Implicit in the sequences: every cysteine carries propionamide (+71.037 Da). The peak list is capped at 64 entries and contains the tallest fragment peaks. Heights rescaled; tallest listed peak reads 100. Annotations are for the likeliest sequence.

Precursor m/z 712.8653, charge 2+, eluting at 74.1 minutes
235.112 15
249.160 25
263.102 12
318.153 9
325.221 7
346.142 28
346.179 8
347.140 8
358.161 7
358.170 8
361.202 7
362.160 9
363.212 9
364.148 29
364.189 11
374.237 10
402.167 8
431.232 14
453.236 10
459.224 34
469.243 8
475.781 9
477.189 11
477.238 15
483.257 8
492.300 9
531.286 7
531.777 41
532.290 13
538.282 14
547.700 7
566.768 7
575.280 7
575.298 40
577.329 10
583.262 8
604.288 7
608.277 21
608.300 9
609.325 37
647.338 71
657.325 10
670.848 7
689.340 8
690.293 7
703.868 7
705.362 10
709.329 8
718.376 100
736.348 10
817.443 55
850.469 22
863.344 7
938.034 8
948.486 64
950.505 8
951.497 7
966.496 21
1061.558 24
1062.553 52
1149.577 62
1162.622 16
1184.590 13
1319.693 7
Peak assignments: 235.112 a2, 263.102 b2, 346.142 b3-H2O, 346.179 int(TLM), 364.148 b3, 374.237 y4, 459.224 b4-H2O, 477.238 b4, 531.286 y11^2+, 608.277 b5, 647.338 y7, 689.340 b6-H2O, 718.376 y8, 817.443 y9, 948.486 y10, 1061.558 y11, 1162.622 y12
Best candidate: DFTLMVAGESGLGK
Estimated probability: 0.99
Modified residues: none; Error: +10.1 ppm; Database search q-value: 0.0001; Measured neutral mass: 1423.716 Da

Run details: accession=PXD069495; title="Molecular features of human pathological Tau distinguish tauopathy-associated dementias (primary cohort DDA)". Organism of origin: Homo sapiens. Sample conditions: material: cerebral cortex; clinical group: Alzheimer disease; extract: sarkosyl-insoluble fraction. enzyme=trypsin. MS/MS acquired on timsTOF Pro.